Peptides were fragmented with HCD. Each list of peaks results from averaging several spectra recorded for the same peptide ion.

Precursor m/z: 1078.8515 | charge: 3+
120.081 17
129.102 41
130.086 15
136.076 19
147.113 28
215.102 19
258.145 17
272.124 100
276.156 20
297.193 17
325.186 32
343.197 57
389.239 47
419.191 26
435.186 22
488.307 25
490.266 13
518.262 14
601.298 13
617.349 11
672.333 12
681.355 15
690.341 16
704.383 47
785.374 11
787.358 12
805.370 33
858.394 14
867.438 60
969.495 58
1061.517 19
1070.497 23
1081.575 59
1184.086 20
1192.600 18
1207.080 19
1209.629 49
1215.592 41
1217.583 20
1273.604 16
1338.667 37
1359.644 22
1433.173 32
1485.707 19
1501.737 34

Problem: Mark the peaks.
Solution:
147.113,y1 +K
276.156,y2 +E
389.239,y3 +L
488.307,y4 +V
617.349,y5 +E
704.383,y6 +S
867.438,y7 +Y
1081.575,y9 +LT
1209.629,y10 +Q
1338.667,y11 +E
1501.737,y12 +Y
1215.592,y21²⁺
215.102,b2 +VD
272.124,b3 +G
518.262,b5 +VF
690.341,b7 +TA
805.370,b8 +D
1485.707,b15
129.102,y1-H2O
130.086,y1-NH3
258.145,y2-H2O
1192.600,y10-NH3
1207.080,y21-NH3²⁺
601.298,b6-H2O
672.333,b7-H2O
787.358,b8-H2O
785.374,b16-NH3²⁺
858.394,b17-H2O²⁺
490.266,a5
297.193,PAK internal
325.186,QLT-H2O internal
343.197,QLT internal
419.191,DGVF internal
435.186,FTAD internal
120.081,Imm-F
136.076,Imm-Y

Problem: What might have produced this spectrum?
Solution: VDGVFTADPAKDPTATM(+15.99)YEQLTYSEVLEK [0.98]

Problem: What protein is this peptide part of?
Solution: Uridylate kinase (pyrH, P0A7E9), residues 167 to 195.